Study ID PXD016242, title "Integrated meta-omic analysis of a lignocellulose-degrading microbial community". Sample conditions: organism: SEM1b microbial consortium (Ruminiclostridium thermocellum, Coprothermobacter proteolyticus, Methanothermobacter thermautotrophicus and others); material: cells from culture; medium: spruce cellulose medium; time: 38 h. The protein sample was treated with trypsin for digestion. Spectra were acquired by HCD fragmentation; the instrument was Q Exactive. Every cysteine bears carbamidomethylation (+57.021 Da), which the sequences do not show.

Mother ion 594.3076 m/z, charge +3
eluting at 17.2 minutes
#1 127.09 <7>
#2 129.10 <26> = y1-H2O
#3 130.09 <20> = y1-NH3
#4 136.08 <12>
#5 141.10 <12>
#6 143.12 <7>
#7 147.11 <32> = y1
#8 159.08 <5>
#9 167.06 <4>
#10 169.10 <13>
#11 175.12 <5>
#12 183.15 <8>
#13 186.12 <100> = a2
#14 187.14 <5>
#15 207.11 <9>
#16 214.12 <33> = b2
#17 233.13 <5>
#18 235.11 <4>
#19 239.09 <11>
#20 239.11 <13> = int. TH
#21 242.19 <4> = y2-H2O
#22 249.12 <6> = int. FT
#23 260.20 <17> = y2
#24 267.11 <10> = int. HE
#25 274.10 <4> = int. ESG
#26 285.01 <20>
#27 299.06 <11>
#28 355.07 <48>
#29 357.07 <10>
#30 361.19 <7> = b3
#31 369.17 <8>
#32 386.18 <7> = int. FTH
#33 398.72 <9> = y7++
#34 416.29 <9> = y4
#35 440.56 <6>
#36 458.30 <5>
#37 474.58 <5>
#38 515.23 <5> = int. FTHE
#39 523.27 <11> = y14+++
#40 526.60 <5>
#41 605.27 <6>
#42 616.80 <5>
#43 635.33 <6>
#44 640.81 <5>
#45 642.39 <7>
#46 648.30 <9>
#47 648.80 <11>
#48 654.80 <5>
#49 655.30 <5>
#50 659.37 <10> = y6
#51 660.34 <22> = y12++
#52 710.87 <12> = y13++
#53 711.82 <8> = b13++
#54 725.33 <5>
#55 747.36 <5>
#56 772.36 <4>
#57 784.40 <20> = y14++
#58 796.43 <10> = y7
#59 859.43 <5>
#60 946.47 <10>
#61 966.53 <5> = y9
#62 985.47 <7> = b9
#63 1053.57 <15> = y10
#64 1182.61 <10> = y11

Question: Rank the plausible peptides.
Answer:
1. NVFTHESGIHQDGVLK (prob. 0.99)